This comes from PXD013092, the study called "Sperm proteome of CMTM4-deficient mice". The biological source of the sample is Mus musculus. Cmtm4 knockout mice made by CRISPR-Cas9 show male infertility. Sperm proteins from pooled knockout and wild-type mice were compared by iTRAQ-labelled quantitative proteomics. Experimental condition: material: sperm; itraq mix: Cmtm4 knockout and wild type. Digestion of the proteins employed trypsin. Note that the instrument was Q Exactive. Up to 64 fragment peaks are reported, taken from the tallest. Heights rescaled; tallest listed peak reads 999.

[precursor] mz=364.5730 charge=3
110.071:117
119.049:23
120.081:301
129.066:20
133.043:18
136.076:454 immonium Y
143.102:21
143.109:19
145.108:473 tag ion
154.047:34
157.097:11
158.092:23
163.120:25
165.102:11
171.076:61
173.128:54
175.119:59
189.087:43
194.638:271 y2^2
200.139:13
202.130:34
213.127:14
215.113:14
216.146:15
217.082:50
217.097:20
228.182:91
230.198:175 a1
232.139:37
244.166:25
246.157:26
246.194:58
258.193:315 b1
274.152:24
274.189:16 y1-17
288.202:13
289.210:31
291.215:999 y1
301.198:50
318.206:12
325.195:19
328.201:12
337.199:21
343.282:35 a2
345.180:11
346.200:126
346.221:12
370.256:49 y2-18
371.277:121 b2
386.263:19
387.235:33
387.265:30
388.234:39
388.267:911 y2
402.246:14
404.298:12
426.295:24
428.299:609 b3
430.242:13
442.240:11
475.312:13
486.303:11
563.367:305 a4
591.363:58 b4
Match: [iTRAQ4plex]-LLGYLPK[iTRAQ4plex]
Posterior probability: 0.45
Competing matches: [iTRAQ4plex]-LLGYIPK[iTRAQ4plex] (0.45)
I/L variants: identical fragment masses.
Precursor neutral mass: 1090.697 Da